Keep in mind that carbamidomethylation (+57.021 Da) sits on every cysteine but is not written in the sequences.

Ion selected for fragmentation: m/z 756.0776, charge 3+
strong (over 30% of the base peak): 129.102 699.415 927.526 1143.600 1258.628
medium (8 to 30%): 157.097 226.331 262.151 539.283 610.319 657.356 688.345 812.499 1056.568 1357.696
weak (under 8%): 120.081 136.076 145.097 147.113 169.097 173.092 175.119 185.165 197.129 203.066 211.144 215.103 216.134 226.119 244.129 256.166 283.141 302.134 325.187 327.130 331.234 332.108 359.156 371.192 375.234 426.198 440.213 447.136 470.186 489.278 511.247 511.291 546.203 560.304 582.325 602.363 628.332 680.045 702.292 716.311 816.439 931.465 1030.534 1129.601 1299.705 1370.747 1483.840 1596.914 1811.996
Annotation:
175.119	y1
688.345	y6
816.439	y7
931.465	y8
1030.534	y9
1129.601	y10
1299.705	y12
1370.747	y13
1483.840	y14
1596.914	y15
1811.996	y17
173.092	b2
145.097	a2
Potential peptides:
- TAGPQSQLLAGIVVDKPPSTMR [90%]
PTMs: none | Calculated mass: 2265.2151 Da | Precursor mass error: -1.8 ppm | Share of listed intensity explained: 11% | Cleavages seen: 12 of 21 | Protein: Gamma-adducin (Add3, Q62847) | Species: Rattus norvegicus | Neutral mass: 2265.211 Da | Residues the ladder does not order: T1-A2, G3-Q5, S6-Q7, G11-I12, P17-M21

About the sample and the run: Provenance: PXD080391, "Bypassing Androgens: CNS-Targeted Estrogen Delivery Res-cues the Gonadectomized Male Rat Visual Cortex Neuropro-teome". The sample originates from Rattus norvegicus. Sample details: strain: Brown Norway; material: visual cortex; treatment: orchiectomy. Proteins were digested with trypsin. Mass spectrometer used: Orbitrap Exploris 480.